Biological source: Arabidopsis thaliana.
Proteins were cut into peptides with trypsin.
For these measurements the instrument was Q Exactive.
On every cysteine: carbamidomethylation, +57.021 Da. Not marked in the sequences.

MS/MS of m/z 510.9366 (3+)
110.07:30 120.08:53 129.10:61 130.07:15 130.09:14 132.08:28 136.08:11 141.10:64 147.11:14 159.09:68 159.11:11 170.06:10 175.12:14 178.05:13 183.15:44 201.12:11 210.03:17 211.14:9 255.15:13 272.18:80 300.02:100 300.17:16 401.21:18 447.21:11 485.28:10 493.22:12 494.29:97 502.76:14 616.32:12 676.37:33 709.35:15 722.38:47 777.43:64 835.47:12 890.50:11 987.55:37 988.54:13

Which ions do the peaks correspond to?
120.08 -> imm. F | 159.09 -> imm. W | 175.12 -> y1 | 183.15 -> internal PL-28 | 211.14 -> internal PL | 272.18 -> a2 | 300.17 -> b2 | 401.21 -> y3 | 485.28 -> y8-18^2 | 494.29 -> y8^2 | 616.32 -> y10^2 | 676.37 -> y5 | 709.35 -> y11^2 | 777.43 -> y6 | 890.50 -> y7 | 987.55 -> y8

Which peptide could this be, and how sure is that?
IWEDPLTFKPER
Estimated confidence: 99%

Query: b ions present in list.
b2.

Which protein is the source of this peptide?
Cytochrome P450 89A9 (CYP89A9, Q9SRQ1), residues 413 to 424 (shared; other genes: 2).

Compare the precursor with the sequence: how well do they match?
Theoretical m/z 510.9366; mass error +0.1 ppm.